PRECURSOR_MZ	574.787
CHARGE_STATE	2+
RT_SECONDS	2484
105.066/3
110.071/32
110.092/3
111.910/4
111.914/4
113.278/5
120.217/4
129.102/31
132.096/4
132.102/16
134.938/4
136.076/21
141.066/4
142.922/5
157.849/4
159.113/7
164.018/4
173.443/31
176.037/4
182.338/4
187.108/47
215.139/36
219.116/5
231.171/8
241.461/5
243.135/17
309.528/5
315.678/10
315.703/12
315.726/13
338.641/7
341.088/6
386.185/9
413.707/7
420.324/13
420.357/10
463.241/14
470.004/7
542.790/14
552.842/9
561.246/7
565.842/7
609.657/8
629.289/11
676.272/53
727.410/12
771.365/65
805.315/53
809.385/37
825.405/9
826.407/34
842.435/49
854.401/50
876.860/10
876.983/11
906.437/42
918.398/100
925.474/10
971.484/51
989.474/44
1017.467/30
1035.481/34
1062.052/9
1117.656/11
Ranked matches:
* IEDDRAAM(+15.99)VI (near certain, 99%)
Theoretical neutral mass: 1147.5543 Da | Matched intensity: 49% | Backbone bonds with an ion: 6 of 9 | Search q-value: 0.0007 | From protein: Structural maintenance of chromosomes flexible hinge domain-containing protein 1 (SMCHD1, A6NHR9) | Protein's organism: Homo sapiens | Precursor neutral mass: 1147.559 Da
Assignments: 132.102 y1+, 215.139 a2+, 231.171 y2+, 243.135 b2+, 386.185 b7++, 542.790 p-CH4SO++, 629.289 b5+, 727.410 y7-CH4SO+, 771.365 b7+, 842.435 y8-CH4SO+, 854.401 b8-CH4SO+, 906.437 y8+, 918.398 b8+, 971.484 y9-CH4SO+, 989.474 a9+, 1017.467 b9+, 1035.481 y9+

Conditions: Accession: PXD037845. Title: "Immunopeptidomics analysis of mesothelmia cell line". Sampled organism(s): Homo sapiens. The peptides were measured without protease digestion. Instrument used: Orbitrap Fusion.